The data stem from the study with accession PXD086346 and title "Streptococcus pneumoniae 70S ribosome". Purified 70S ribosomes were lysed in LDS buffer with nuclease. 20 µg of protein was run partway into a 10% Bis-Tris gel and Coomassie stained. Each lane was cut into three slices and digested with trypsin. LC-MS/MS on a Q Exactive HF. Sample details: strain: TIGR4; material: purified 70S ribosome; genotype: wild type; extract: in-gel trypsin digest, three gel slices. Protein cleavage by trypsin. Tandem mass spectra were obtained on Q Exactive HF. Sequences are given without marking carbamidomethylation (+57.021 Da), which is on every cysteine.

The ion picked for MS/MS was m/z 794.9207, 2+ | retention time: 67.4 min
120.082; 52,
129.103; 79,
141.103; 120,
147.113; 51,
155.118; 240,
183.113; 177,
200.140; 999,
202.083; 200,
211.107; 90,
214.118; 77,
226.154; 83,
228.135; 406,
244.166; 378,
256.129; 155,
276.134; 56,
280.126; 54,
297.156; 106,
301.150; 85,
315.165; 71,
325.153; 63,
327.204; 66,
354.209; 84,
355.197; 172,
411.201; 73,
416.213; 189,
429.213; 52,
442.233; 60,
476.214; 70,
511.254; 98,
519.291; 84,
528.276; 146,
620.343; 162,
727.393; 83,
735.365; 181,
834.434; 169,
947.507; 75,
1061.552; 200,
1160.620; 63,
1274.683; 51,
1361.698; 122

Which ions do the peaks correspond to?
147.113: y1
244.166: y2
519.291: y4
620.343: y5
735.365: y6
834.434: y7
947.507: y8
1061.552: y9
1160.620: y10
1274.683: y11
1361.698: y12
228.135: b2
315.165: b3
429.213: b4
528.276: b5
129.103: y1-H2O
226.154: y2-H2O
355.197: y3-NH3
211.107: b2-NH3
297.156: b3-H2O
411.201: b4-H2O
511.254: b5-NH3
200.140: a2
202.083: int. SN
214.118: int. NV
276.134: int. FQ
301.150: int. SNV
327.204: int. VNL
120.082: immonium F

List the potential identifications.
1) NISNVNLVDTFQPK | near certain, 99%

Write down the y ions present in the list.
y1, y2, y4, y5, y6, y7, y8, y9, y10, y11 and y12.

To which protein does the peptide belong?
Capsular polysaccharide biosynthesis protein Cps4G (cps4G, A0A0H2UNE9), residues 226 to 239.

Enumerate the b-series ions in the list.
b2, b3, b4 and b5.